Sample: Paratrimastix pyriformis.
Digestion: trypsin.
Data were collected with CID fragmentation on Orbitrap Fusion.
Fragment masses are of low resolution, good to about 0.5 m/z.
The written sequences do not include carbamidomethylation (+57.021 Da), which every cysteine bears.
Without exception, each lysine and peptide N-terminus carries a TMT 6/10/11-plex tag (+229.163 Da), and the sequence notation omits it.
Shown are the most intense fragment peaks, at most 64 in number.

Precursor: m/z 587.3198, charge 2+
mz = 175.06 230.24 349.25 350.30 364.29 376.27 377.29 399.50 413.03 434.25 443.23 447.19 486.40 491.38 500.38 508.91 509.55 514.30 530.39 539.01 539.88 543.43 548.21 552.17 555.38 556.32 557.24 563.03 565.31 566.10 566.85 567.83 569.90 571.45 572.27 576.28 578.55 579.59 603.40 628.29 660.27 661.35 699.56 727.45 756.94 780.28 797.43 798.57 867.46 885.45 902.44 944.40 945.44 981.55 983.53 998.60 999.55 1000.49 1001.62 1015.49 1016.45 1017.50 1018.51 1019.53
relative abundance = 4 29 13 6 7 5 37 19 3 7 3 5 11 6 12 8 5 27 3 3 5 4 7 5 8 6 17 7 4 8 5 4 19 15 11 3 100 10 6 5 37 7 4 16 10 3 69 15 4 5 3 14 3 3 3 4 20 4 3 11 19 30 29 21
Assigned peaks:
  578.55 precursor-H2O²⁺
  797.43 y8
  660.27 y7
  377.29 b1
  514.30 b2
  999.55 b8
  399.50 y8²⁺
  727.45 b5
  571.45 b3
  349.25 a1
  500.38 b8²⁺
  486.40 a2
  661.35 y7 13C
  603.40 y6
  628.29 b4
  447.19 y4
  376.27 y3
  885.45 b7
  175.06 y1
  1000.49 b8 13C
  867.46 b7-H2O
  543.43 a3
  981.55 b8-H2O
Proposed sequence: FHGGVASNR
Match probability: 99%
Other contenders: none
Modified residues: only the fixed ones; Molecular formula: C48[13C]4H81N16[15N]O14; Calculated monoisotopic mass: 1172.6253 Da; Precursor mass error: -0.3 ppm; Matched intensity: 54%; Bond coverage: 8 of 8; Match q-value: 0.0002; Organism: Paratrimastix pyriformis; Neutral mass: 1172.625 Da